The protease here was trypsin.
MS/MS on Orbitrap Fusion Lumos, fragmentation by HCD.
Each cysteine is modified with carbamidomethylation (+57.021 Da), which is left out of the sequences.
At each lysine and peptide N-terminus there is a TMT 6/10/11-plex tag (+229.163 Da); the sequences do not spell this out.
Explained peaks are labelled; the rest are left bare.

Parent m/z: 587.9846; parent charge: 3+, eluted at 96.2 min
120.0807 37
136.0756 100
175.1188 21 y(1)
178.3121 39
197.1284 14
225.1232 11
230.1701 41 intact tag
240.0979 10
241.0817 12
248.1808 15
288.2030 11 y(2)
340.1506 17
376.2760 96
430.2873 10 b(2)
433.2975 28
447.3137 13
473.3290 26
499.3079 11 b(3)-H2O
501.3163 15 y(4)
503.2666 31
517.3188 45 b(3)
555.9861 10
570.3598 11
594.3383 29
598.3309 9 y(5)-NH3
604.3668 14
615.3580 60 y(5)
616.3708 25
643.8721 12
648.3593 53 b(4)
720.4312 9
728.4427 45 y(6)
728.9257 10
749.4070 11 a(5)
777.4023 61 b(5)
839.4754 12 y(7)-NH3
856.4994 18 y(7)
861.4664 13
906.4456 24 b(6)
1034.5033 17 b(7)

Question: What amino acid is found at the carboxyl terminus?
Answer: R, that is, arginine.

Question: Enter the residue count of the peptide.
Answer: Residue count: 13.

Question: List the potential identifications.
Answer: LSSMEEQLNNVLR
How sure: 0.99